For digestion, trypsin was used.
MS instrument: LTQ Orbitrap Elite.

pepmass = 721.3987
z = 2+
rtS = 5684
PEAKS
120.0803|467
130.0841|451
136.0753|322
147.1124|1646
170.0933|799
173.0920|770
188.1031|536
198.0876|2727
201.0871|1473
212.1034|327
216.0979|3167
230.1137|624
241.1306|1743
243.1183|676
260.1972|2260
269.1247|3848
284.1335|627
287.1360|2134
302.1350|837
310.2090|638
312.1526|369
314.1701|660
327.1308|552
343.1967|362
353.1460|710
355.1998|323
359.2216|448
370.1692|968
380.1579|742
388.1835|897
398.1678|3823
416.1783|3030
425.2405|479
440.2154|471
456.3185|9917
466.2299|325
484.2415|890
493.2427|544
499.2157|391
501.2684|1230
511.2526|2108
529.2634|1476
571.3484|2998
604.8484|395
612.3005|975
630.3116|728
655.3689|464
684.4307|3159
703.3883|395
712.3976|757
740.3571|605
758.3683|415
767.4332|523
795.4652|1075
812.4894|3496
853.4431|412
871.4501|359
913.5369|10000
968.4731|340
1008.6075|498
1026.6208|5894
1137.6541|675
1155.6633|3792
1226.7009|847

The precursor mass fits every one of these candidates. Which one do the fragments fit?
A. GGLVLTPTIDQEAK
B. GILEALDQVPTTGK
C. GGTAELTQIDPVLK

Which one? C, GGTAELTQIDPVLK. The counts of b and y ions that match are 1 for A, 2 for B and 17 for C.

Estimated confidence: 99%
Interpreted peaks: 130.08 y_1-NH3, 147.11 y_1, 173.09 internal TA, 188.10 a_3, 198.09 b_3-H2O, 201.09 internal AE, 212.10 internal TQ-H2O, 216.10 b_3, 230.11 internal TQ, 260.20 y_2, 269.12 b_4-H2O, 287.14 b_4, 302.14 internal TAE, 314.17 internal AEL, 343.20 internal LTQ, 388.18 a_5, 398.17 b_5-H2O, 416.18 b_5, 425.24 internal IDPV, 456.32 y_4, 501.27 a_6, 511.25 b_6-H2O, 529.26 b_6, 571.35 y_5, 604.85 y_11-H2O++, 612.30 b_7-H2O, 630.31 b_7, 655.37 y_12-H2O++, 684.43 y_6, 712.40 parent-H2O++, 740.36 b_8-H2O, 758.37 b_8, 795.47 y_7-NH3, 812.49 y_7, 853.44 b_9-H2O, 871.45 b_9, 913.54 y_8, 968.47 b_10-H2O, 1008.61 y_9-H2O, 1026.62 y_9, 1137.65 y_10-H2O, 1155.66 y_10, 1226.70 y_11